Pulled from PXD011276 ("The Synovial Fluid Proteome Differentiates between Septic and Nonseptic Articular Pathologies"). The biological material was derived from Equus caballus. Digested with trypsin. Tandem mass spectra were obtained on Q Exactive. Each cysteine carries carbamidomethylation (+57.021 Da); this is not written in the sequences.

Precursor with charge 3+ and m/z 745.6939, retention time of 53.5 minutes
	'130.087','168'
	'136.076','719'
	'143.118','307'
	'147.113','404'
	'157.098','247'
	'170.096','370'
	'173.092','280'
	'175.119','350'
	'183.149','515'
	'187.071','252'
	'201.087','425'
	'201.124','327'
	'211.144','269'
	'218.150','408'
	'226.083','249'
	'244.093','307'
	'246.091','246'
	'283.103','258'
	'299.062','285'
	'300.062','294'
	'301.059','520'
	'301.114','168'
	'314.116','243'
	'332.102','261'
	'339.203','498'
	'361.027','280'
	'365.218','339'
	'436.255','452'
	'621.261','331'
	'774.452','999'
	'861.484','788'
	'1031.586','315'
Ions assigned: y1 +K (147.11), y2 +A (218.15), y3 +F (365.22), y4 +A (436.26), y6++ +LQ (339.20), y7 +P (774.45), y8 +S (861.48), y10 +GL (1031.59), b2 +EA (201.09), y1-NH3 (130.09), y2-NH3 (201.12), b3-H2O (314.12), a2 (173.09), int PL-CO (183.15), int EG (187.07), int PL (211.14), int NE-H2O (226.08), int NE (244.09), int MN (246.09), int NEG-H2O (283.10), int NEG (301.11), int NCG (332.10)
Call: EAMNCGLGQNEGLSPLQAFAK, 0.90
Modifications: only the fixed ones; Chemical formula: C94H151N27O32S2; Calculated monoisotopic mass: 2234.0460 Da; Mass error: +6.2 ppm; Intensity explained: 69%; Cleavages seen: 9 of 20; Protein's organism: Equus caballus; Stretches of unproven order: E1-A2, M3-E11, G12-L13, L16-Q17